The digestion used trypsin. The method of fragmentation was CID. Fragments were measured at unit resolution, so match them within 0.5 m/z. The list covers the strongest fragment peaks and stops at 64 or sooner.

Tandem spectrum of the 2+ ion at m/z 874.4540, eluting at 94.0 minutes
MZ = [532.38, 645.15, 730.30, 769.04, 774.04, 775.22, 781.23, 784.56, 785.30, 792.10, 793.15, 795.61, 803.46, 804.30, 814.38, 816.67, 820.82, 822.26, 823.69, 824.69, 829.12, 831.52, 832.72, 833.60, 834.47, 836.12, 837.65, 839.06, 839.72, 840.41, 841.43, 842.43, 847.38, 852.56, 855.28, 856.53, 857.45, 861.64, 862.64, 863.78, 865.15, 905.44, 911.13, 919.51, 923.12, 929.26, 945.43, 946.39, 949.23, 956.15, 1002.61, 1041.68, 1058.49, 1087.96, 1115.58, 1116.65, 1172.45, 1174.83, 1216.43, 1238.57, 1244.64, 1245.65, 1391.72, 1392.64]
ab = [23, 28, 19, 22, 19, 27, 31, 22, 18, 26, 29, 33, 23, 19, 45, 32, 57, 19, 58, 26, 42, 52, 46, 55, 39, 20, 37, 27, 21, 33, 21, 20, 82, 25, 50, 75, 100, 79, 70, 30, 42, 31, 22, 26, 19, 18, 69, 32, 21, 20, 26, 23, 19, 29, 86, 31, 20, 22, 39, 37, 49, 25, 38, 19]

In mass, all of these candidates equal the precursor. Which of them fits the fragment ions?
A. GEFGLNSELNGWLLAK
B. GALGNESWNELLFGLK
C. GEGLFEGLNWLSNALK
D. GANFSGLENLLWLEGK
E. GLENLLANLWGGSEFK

C; GEGLFEGLNWLSNALK. Match counts for b and y ions: 3 for A, 2 for B, 11 for C, 1 for D and 2 for E.

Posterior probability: 0.99
Peaks accounted for: [(532.38, "y5"), (831.52, "y7"), (945.43, "y8"), (1058.49, "y9"), (1115.58, "y10"), (1244.64, "y11"), (1391.72, "y12"), (803.46, "b8"), (1216.43, "b11"), (785.30, "b8-H2O"), (865.15, "prec-H2O^2"), (946.39, "y8 iso1"), (1116.65, "y10 iso1"), (1245.65, "y11 iso1"), (1392.64, "y12 iso1")]